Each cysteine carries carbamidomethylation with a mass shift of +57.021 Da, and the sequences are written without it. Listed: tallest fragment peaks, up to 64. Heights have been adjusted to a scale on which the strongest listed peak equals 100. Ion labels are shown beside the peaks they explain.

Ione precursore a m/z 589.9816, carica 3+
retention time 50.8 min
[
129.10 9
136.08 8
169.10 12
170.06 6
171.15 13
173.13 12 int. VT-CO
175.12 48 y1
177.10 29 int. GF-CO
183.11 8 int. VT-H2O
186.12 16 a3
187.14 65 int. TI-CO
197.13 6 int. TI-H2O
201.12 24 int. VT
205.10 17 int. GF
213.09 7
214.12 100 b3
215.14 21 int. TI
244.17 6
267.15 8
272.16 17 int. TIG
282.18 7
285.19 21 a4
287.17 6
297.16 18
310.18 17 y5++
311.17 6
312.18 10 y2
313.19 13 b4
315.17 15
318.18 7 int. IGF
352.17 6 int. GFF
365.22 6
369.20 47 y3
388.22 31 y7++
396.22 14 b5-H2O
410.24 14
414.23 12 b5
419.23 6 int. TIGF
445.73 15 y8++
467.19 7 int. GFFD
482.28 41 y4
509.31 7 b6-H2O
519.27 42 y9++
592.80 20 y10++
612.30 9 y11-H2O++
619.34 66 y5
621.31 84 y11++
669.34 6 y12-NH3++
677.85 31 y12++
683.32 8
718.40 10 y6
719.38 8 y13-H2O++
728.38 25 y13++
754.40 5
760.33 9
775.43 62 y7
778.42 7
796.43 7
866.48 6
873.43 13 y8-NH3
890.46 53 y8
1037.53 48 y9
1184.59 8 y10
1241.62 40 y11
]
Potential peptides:
1) GGVVTIGFFDGVHLGHR, high
Modifications: none; Precursor error: +0.8 ppm; Intensity explained: 86%; Bond coverage: 14 of 16; Protein match: Riboflavin biosynthesis protein (ribF, Q0RDS9); Taxon: Frankia alni; Precursor neutral mass: 1766.923 Da; Order taken from the database: G1-V3

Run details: The sample is from Frankia alni ACN14a. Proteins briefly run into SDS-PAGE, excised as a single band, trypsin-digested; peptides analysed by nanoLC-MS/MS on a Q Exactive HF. Sample details: strain: ACN14a. Digestion of the proteins employed trypsin.